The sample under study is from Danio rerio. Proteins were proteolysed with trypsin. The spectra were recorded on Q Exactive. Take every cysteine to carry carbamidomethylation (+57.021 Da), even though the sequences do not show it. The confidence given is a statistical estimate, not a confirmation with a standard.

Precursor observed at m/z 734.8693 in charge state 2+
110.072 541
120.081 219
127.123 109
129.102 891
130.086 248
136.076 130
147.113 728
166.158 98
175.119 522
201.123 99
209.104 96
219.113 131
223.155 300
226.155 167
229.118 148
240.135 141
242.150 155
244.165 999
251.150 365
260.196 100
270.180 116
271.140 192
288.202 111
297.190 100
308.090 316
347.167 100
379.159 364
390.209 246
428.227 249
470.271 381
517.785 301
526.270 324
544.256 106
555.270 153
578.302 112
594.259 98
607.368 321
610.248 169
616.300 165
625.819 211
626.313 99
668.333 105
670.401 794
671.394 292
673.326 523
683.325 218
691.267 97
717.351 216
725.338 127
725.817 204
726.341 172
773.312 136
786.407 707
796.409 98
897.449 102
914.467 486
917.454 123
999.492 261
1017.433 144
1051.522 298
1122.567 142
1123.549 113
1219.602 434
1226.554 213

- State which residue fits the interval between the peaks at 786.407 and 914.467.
  Gap of 128.060 observed, consistent with residue mass 128.059 for glutamine (Q).

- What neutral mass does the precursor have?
  1467.724 Da, calculated as (m/z − 1.00728) × 2.

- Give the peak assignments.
  * 175.12 = y1 +R
* 390.21 = y4 +AGS
* 616.30 = y6 +PE
* 673.33 = y7 +G
* 786.41 = y8 +L
* 914.47 = y9 +Q
* 1051.52 = y10 +H
* 526.27 = y10²⁺
* 1122.57 = y11 +A
* 625.82 = y13²⁺ +GA
* 219.11 = b2 +FA
* 347.17 = b4 +GA
* 555.27 = b6 +AH
* 683.33 = b7 +Q
* 796.41 = b8 +L
* 897.45 = y9-NH3
* 726.34 = precursor-NH3²⁺
* 271.14 = AGAA internal
* 110.07 = immonium H
* 120.08 = immonium F

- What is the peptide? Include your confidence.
  FAGAAHQLGPEAGSR
ID confidence: near certain

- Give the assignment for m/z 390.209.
  m/z 390.209 is y4: the last 4 residues (AGSR), charge 1+.

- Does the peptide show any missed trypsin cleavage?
  None present.

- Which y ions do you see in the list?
  y1, y4, y6, y7, y8, y9, y10, y11 and y13.